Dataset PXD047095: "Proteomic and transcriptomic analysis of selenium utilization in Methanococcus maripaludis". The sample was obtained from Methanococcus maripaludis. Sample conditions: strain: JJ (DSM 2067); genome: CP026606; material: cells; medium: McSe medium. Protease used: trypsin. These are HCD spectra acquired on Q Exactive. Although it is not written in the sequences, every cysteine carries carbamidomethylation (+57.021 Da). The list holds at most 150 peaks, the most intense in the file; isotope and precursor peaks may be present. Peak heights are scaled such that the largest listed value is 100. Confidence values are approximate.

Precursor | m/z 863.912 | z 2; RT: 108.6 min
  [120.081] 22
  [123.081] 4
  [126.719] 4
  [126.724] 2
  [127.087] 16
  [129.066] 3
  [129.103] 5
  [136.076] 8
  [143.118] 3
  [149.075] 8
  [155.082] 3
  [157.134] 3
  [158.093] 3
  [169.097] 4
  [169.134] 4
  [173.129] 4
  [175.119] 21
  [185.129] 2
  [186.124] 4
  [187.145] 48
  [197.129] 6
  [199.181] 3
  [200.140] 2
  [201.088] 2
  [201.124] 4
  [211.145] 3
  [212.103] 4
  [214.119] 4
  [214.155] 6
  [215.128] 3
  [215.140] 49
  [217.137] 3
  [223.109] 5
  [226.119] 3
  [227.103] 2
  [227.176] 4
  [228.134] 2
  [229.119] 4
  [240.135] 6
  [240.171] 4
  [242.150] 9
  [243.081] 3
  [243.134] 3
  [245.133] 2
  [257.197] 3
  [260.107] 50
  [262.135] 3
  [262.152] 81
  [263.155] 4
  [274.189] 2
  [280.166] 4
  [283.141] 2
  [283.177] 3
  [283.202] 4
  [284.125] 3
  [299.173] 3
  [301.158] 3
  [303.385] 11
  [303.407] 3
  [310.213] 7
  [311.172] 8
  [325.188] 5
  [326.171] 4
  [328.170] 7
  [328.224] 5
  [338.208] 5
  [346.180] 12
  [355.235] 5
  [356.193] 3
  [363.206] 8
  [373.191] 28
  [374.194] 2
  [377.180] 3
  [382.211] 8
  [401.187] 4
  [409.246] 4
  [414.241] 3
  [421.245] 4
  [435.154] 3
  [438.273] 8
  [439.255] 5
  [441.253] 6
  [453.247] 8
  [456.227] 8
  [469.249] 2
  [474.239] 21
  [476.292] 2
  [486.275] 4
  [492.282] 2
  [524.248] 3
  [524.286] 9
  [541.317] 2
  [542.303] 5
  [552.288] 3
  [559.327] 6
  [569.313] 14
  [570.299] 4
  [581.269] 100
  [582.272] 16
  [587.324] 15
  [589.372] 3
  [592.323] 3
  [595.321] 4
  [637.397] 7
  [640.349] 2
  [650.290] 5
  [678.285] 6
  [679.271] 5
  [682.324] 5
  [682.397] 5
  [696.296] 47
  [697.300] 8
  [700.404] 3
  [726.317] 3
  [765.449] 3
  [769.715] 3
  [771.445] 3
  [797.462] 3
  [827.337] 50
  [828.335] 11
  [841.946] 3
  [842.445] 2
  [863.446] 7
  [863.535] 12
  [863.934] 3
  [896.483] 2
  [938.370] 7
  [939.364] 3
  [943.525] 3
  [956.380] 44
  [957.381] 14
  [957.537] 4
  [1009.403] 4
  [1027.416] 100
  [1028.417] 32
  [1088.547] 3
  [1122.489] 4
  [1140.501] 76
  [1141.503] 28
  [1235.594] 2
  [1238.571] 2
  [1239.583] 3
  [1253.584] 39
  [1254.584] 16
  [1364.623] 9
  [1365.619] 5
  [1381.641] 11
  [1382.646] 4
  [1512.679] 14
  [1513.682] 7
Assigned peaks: 175.119 [y1], 262.152 [y2], 377.180 [y3], 524.248 [y4], 581.269 [y5], 696.296 [y6], 827.337 [y7], 956.380 [y8], 1027.416 [y9], 1140.501 [y10], 1253.584 [y11], 1381.641 [y12], 1512.679 [y13], 215.140 [b2], 346.180 [b3], 474.239 [b4], 587.324 [b5], 700.404 [b6], 771.445 [b7], 158.093 [y1-NH3], 678.285 [y6-H2O], 679.271 [y6-NH3], 938.370 [y8-H2O], 1009.403 [y9-H2O], 1122.489 [y10-H2O], 1364.623 [y12-NH3], 682.324 [y12-H2O++], 197.129 [b2-H2O], 328.170 [b3-H2O], 456.227 [b4-H2O], 569.313 [b5-H2O], 570.299 [b5-NH3], 682.397 [b6-H2O], 187.145 [a2], 559.327 [a5], 157.134 [LA-CO internal], 185.129 [LA internal], 199.181 [LL-CO internal], 201.088 [AE internal], 214.155 [QL-CO internal], 217.137 [LM-CO internal], 227.176 [LL internal], 242.150 [QL internal], 245.133 [LM internal], 260.107 [MQ internal], 355.235 [QLL internal], 373.191 [LMQ internal], 435.154 [DGFD internal], 486.275 [LMQL internal], 120.081 [immonium F], 263.155 [y2 13C], 374.194 [LMQ internal 13C], 582.272 [y5 13C], 697.300 [y6 13C], 828.335 [y7 13C], 957.381 [y8 13C], 1028.417 [y9 13C], 1141.503 [y10 13C], 1254.584 [y11 13C], 1365.619 [y12-NH3 13C], 1382.646 [y12 13C], 1513.682 [y13 13C]
Proposed peptides: {"TLMQLLAEMDGFDSR": 0.99}
Formula: C73H119N19O25S2
Calculated mass: 1725.8066 Da
Protein's organism: Methanococcus maripaludis
Observed mass: 1725.809 Da
Order taken from the database: T1-L2